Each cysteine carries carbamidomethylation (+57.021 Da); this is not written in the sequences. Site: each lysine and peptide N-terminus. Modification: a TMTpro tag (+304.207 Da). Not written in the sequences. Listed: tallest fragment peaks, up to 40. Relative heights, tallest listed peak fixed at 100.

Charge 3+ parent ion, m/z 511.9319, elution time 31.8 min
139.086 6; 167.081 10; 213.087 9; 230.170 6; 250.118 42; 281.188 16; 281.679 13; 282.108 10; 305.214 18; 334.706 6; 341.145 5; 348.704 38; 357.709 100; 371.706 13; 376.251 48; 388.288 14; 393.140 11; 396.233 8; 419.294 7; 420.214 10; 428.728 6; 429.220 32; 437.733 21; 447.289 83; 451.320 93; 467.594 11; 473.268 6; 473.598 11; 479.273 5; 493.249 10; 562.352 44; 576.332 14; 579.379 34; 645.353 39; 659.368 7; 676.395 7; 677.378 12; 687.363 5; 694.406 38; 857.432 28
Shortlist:
- AAES[Phospho]PDQK | confident
Precursor error: +0.4 ppm
Explained intensity: 56%
Cleavages seen: 7 of 7
Protein match: Monocarboxylate transporter 1 (SLC16A1, P53985)
Precursor neutral mass: 1532.774 Da
Residues the ladder does not order: none
What each peak is: {"451.320": "y1", "447.289": "b2", "376.251": "b1", "562.352": "y2-NH3", "645.353": "b4-H3PO4", "694.406": "y3", "579.379": "y2", "857.432": "b6-H3PO4", "305.214": "whole tag", "576.332": "b3", "281.679": "y2-NH3++", "677.378": "y3-NH3", "213.087": "internal PD", "396.233": "y4++", "676.395": "y3-H2O", "419.294": "a2", "341.145": "internal PDQ", "479.273": "prec-H3PO4+++"}

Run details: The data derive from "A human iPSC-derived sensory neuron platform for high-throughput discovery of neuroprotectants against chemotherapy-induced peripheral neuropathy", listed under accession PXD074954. The sample originates from Homo sapiens. Recorded for this sample: run type: fraction series; extract: Fe-NTA phosphopeptide enrichment; fraction: 11. Digestion enzyme: trypsin. Fragmentation: HCD; instrument: Orbitrap Ascend.